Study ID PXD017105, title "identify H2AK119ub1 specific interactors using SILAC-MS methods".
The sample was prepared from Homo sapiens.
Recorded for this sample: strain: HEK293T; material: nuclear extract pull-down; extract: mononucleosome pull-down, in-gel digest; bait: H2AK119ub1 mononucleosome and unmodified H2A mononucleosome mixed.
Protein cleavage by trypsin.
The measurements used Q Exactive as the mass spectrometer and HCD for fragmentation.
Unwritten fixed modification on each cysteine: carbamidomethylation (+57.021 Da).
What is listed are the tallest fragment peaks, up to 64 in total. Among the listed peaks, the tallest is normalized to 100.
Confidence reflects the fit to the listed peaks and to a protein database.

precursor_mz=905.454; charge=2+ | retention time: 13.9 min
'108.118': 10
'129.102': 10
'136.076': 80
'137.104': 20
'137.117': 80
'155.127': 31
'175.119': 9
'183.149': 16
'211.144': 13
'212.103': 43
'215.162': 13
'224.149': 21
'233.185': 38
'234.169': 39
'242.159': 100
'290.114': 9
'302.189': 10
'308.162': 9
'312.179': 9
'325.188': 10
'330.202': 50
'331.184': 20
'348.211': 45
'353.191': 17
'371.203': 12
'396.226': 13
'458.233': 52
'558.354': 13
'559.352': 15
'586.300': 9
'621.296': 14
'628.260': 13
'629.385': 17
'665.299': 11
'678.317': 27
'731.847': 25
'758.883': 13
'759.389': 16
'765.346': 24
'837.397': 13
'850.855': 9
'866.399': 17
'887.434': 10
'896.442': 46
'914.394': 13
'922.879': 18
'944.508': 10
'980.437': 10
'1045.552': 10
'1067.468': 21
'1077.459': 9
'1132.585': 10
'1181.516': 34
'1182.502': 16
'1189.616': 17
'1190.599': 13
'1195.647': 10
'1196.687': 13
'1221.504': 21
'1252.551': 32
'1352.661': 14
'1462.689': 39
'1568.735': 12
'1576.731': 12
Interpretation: K[+8.0142]PNPLANSNTSGYSESK[+8.0142], probability 0.99
Modifications: a heavy SILAC label on K1 and a heavy SILAC label on K17 | Molecular formula: C63[13C]12H120N18[15N]4O29 | Monoisotopic mass: 1808.8876 Da | Cleavages seen: 15 of 16 | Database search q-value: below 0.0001 | Organism: Homo sapiens
Identified fragments: [(136.076, "immonium Y"), (137.117, "y1-H2O"), (155.127, "y1"), (183.149, "internal PL-CO"), (211.144, "internal PL"), (212.103, "internal PN"), (224.149, "y2-H2O"), (234.169, "b2"), (242.159, "y2"), (325.188, "internal NPL"), (330.202, "b3-H2O"), (331.184, "b3-NH3"), (348.211, "b3"), (353.191, "y3-H2O"), (371.203, "y3"), (396.226, "internal NPLA"), (458.233, "y4"), (558.354, "b5"), (586.300, "b12-H2O++"), (621.296, "y5"), (629.385, "b6"), (678.317, "y6"), (731.847, "y14++"), (765.346, "y7"), (837.397, "y16++"), (866.399, "y8"), (896.442, "precursor-H2O++"), (944.508, "b9"), (980.437, "y9"), (1045.552, "b10"), (1067.468, "y10"), (1132.585, "b11"), (1181.516, "y11"), (1189.616, "b12"), (1252.551, "y12"), (1352.661, "b13"), (1462.689, "y14"), (1568.735, "b15"), (1576.731, "y15")]